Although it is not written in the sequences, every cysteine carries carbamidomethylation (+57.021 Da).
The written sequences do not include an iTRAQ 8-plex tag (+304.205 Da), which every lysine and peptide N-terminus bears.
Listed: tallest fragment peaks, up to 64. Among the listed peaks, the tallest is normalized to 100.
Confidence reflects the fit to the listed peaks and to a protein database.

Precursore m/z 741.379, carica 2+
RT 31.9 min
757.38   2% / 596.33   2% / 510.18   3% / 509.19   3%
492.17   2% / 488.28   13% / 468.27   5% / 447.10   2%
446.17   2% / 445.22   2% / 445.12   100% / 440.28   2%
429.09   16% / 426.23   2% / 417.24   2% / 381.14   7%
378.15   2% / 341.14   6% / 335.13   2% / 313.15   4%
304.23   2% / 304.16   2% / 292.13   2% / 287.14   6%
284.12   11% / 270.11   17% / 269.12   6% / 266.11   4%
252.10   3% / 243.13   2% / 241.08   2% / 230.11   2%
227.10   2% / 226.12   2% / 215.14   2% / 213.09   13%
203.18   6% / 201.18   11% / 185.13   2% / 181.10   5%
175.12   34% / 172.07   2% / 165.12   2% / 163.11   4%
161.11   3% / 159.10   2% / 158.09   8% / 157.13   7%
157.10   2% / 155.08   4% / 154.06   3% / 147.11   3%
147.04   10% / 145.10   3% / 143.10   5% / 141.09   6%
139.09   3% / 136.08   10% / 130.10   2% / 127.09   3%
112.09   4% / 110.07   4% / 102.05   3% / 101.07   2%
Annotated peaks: [(175.12, "y1 +R"), (304.16, "y2 +E"), (417.24, "y3 +I"), (488.28, "y4 +A"), (757.38, "y7 +GPD"), (468.27, "b1 +Y"), (596.33, "b2 +Q"), (158.09, "y1-NH3"), (287.14, "y2-NH3"), (440.28, "a1"), (266.11, "internal EGP-H2O"), (270.11, "internal GPD"), (284.12, "internal EGP"), (341.14, "internal GPDA"), (101.07, "imm Q"), (102.05, "imm E"), (112.09, "imm R-NH3"), (136.08, "imm Y")]
Best match: YQEGPDAIER
Confidence in the match: confident, 99%
Molecular formula: C57[13C]7H100N17[15N]O22; Calculated mass: 1480.7465 Da; Matched intensity: 32%; Bonds covered: 7 of 9; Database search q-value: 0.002; Protein: G-protein-signaling modulator 1 (Gpsm1, Q9R080); Measured neutral mass: 1480.743 Da; Order not shown by the fragments: G4-D6

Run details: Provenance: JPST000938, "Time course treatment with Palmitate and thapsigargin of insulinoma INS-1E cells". The biological material was derived from Rattus rattus. Experimental condition: material: INS-1E insulinoma cells; strain: INS-1E. The proteins underwent trypsin digestion. The instrument was LTQ Orbitrap Velos, and the fragmentation method was HCD.